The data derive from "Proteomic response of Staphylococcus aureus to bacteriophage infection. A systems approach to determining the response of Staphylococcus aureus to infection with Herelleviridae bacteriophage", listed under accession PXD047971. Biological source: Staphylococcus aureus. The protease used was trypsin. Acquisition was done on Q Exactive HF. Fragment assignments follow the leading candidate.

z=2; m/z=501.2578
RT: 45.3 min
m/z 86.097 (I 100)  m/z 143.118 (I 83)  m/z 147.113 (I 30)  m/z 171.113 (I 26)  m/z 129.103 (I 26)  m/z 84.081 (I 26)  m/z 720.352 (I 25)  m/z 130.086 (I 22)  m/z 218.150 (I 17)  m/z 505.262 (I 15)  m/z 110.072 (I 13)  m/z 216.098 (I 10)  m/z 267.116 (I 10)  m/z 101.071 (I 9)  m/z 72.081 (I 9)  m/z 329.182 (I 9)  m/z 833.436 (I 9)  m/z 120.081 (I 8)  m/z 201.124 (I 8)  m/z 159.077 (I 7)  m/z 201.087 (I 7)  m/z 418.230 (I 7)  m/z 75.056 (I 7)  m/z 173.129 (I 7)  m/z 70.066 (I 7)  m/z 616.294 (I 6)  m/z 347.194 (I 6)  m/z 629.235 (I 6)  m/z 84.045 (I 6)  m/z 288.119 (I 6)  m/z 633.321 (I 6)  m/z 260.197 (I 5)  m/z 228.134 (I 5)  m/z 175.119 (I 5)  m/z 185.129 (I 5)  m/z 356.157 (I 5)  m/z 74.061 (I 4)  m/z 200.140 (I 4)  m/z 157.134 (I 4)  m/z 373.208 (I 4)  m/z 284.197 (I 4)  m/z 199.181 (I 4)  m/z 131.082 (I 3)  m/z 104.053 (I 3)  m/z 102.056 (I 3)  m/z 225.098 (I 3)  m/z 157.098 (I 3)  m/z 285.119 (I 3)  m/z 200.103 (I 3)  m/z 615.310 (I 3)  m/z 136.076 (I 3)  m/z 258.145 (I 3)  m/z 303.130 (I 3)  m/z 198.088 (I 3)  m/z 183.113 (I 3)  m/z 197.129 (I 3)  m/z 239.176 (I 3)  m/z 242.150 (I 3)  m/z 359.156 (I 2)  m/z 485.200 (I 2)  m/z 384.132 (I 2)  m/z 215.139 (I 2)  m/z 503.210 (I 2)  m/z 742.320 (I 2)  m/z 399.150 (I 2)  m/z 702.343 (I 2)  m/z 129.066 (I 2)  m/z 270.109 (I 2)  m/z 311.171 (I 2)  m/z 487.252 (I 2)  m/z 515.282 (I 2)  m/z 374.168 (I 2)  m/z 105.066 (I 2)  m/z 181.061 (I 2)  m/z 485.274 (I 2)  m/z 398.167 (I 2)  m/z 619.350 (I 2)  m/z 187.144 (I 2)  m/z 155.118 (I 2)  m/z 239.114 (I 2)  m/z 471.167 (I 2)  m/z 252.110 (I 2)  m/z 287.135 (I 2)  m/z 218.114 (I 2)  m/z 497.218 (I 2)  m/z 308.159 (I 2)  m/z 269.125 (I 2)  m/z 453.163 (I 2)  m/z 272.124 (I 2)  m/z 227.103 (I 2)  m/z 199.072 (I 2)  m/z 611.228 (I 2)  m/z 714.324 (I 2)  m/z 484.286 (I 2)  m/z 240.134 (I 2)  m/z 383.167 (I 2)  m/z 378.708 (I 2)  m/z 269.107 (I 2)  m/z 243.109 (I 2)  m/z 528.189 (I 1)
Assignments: 147.113 -> y1 +K; 260.197 -> y2 +I; 619.350 -> y5 +MDL; 378.708 -> y6^2 +H; 159.077 -> b2 +TG; 383.167 -> b4 +SH; 629.235 -> b6 +MD; 742.320 -> b7 +L; 129.103 -> y1-18; 130.086 -> y1-17; 611.228 -> b6-18; 74.061 -> a1; 131.082 -> a2; 218.114 -> a3; 714.324 -> a7; 384.132 -> HMD internal; 471.167 -> SHMD internal; 497.218 -> HMDL internal; 84.081 -> immonium K-17; 86.097 -> immonium L/I; 104.053 -> immonium M; 110.072 -> immonium H
Proposed peptide: TGSHMDLIK
Confidence: 0.99
Could also be: none found
Mass error: -0.1 ppm
Share of listed intensity explained: 37%
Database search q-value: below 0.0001